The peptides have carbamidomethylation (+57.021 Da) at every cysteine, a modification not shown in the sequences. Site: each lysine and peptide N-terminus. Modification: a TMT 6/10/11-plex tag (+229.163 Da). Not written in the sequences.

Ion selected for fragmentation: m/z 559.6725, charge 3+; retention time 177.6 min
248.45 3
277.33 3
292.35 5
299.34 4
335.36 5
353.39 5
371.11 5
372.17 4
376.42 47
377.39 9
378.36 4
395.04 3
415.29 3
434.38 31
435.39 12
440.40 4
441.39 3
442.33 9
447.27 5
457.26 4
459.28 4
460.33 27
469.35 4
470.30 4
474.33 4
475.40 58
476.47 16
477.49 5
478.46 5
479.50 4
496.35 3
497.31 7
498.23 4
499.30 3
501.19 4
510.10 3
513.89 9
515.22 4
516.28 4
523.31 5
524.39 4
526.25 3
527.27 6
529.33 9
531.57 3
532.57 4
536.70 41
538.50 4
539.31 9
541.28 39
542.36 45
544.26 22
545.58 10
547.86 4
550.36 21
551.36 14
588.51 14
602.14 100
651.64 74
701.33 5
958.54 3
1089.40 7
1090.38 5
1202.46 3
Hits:
* EDEKELVK (prob. 90%)
Formula: C66[13C]12H132N13[15N]3O23 | Error: -0.5 ppm | Share of listed intensity explained: 48% | Bonds covered: 4 of 7 | Organism: Homo sapiens | Stretches of unproven order: E1-D2, E3-E5
Annotated peaks: 376.42 is y1, 377.39 is y1+i, 474.33 is b2, 475.40 is y2, 476.47 is y2+i, 529.33 is y5-H2O(2+) or y5-NH3(2+), 536.70 is b5-H2O(2+) or b5-NH3(2+), 545.58 is b5(2+), 588.51 is y3, 602.14 is b6(2+), 651.64 is b7(2+)

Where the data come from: This one is from Homo sapiens. Digested with trypsin. Acquisition: CID on Orbitrap Fusion Lumos. MS2 resolution: low (0.5 m/z tolerance).